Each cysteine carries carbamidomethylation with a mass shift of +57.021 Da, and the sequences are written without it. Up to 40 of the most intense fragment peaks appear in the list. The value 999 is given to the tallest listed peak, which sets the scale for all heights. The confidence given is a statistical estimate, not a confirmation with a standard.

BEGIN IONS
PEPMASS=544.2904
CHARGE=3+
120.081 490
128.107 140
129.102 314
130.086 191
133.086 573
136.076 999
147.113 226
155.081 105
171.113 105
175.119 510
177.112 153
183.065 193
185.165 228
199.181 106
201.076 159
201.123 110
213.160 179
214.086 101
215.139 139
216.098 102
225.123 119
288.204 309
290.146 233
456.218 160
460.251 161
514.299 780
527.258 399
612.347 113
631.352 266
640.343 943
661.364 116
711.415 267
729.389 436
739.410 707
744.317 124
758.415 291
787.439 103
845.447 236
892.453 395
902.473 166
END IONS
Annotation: 175.119 (y1), 288.204 (y2), 514.299 (y4), 729.389 (y6), 892.453 (y7), 456.218 (b4), 527.258 (b5), 640.343 (b6), 739.410 (b7), 902.473 (b8), 612.347 (a6), 711.415 (a7), 185.165 (internal LV-CO), 213.160 (internal LV), 216.098 (internal SQ), 136.076 (imm(Y))
Candidates:
1. SRPDALVYSQPEIR (0.99)
Molecular formula: C71H115N21O23
Theoretical neutral mass: 1629.8475 Da
Precursor error: +1.2 ppm
Bond coverage: 8 of 13
Neutral mass: 1629.849 Da
Order not fixed by the main ion series: S1-D4, S9-Q10, P11-E12

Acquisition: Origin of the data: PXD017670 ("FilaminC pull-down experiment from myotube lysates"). Organisms in this study: Homo sapiens and Mus musculus. Recorded for this sample: strain: C2 myotubes; material: myotube lysate pull-down eluate (gel band). Enzyme: trypsin. Data acquired on Q Exactive. The software merged each recognised isotope cluster into one peak at charge 1.